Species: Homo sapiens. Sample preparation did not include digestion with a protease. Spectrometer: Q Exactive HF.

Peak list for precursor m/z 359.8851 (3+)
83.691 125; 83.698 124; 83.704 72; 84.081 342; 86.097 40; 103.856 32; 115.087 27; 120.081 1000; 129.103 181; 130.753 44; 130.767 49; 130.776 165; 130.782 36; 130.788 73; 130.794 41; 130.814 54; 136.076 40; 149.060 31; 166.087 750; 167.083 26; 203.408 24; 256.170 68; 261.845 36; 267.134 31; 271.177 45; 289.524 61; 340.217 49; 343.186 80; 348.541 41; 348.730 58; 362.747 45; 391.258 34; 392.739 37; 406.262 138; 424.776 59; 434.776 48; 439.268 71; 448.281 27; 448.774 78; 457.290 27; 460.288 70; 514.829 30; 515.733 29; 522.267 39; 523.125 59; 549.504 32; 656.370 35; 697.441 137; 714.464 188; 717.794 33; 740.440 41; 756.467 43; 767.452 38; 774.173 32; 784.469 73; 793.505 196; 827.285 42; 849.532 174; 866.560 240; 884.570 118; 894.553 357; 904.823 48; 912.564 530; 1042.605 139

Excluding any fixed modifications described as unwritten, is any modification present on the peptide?
Negative.

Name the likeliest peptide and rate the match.
* KKIRTSPTF (confidence 95%)

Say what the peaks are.
imm. K-NH3 at 84.081, imm. L/I at 86.097, imm. F at 120.081, b2++ at 129.103, y1 at 166.087, y2 at 267.134, b6-H2O++ at 348.730, b7++ at 406.262, b6-NH3 at 697.441, b6 at 714.464, b7-H2O at 793.505, a8 at 884.570, b8-H2O at 894.553, b8 at 912.564

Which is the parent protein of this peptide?
Large ribosomal subunit protein uL23 (RPL23A, P62750), residues 38 to 46.

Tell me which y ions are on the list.
y1 and y2.

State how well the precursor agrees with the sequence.
Error -0.7 ppm vs. calculated m/z 359.8854.